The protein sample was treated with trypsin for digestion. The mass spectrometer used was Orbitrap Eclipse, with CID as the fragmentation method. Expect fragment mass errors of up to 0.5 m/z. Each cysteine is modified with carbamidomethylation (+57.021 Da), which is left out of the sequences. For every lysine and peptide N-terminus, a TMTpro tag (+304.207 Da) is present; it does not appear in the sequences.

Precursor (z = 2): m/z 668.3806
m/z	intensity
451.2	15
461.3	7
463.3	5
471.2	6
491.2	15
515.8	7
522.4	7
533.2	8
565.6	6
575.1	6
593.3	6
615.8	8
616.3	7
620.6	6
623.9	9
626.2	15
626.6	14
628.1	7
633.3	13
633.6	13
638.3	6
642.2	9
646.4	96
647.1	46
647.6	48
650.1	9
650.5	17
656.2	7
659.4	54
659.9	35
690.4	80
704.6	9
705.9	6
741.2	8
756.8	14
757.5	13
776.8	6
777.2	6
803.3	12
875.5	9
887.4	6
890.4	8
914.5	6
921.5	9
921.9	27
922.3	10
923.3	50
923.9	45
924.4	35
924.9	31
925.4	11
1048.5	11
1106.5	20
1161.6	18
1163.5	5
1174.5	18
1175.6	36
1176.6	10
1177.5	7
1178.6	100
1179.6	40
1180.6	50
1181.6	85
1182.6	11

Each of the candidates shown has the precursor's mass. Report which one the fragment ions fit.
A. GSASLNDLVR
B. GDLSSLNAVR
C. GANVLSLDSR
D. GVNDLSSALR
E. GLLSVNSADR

Candidate D. b and y ion matches: 3 for A, 2 for B, 3 for C, 10 for D and 1 for E.

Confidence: 0.99
Interpreted peaks: 461.3: b2 | 533.2: y5 | 646.4: y6 | 659.4: parent-H2O(2+) | 690.4: b4 | 803.3: b5 | 875.5: y8 | 890.4: b6 | 1048.5: b8 | 1161.6: b9